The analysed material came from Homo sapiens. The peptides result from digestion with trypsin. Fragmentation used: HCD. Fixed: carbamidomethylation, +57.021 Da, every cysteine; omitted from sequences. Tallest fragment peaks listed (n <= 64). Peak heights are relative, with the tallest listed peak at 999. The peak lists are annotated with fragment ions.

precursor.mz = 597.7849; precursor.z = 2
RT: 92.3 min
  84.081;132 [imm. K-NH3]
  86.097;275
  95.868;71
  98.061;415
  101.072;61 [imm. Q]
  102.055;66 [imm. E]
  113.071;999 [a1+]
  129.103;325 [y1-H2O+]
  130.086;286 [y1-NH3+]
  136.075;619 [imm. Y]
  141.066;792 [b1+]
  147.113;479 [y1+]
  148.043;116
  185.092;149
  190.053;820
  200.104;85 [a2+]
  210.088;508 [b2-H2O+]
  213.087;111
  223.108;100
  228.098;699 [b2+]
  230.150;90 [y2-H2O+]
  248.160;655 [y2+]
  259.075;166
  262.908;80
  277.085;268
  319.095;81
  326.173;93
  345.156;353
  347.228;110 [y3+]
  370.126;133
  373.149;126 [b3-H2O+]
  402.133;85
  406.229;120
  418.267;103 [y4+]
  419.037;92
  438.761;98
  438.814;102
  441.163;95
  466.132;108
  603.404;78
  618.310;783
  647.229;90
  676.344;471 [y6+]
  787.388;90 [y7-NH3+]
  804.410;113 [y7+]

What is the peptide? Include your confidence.
[Carbamyl]-PSYQEEAVTK, probability 99%

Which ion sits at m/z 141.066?
The peak at m/z 141.066 is b1+: the first residue (P), charge 1+.

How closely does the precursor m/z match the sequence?
Since the calculated m/z is 597.7855, the error works out to -1.0 ppm.

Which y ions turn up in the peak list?
y1, y2, y3, y4, y6 and y7.